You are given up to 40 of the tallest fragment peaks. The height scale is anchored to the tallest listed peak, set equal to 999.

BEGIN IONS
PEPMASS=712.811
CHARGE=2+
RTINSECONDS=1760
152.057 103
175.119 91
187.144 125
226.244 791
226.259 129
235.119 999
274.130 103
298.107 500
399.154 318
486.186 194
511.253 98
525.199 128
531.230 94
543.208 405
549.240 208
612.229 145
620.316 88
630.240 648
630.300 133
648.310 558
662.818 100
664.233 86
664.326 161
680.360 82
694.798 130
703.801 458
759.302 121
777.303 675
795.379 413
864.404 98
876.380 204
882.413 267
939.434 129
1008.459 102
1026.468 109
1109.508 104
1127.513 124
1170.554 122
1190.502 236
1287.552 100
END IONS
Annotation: y2+ +C(triox)K = 298.107 | y3+ +T = 399.154 | y4+ +S = 486.186 | y5+ +G = 543.208 | y6+ +S = 630.240 | y7+ +F = 777.303 | y8+ +V = 876.380 | y11+ +GQE = 1190.502 | y12+ +P = 1287.552 | b2+ +HP = 235.119 | b5+ +GQE = 549.240 | b6+ +V = 648.310 | b7+ +F = 795.379 | b8+ +S = 882.413 | b9+ +G = 939.434 | b10+ +S = 1026.468 | b11+ +T = 1127.513 | y5-H2O+ = 525.199 | y6-H2O+ = 612.229 | y7-H2O+ = 759.302 | b3-H2O+ = 274.130 | b5-H2O+ = 531.230 | b6-H2O+ = 630.300 | b8-H2O+ = 864.404 | b10-H2O+ = 1008.459 | b11-H2O+ = 1109.508 | a6+ = 620.316 | parent-H2O++ = 703.801 | int. PGQEV = 511.253
Peptide candidates:
1) HPGQEVFSGSTC(triox)K, probability 90%
Modifications: trioxidation on C12 | Chemical formula: C58H89N17O23S | Matched intensity: 80% | Bonds covered: 9 of 12 | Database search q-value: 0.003 | Residues the ladder does not order: G3-E5, C12-K13

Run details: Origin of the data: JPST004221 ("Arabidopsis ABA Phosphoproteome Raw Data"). The sample material stems from Arabidopsis thaliana. Recorded for this sample: strain: Col-0; genotype: wild type; material: shoot; treatment: abscisic acid (ABA); dose: 50 µM; time: 90 min; extract: phosphopeptide enrichment (HAMMOC). Protease for the digest: trypsin. Instrument and fragmentation method: Q Exactive, HCD.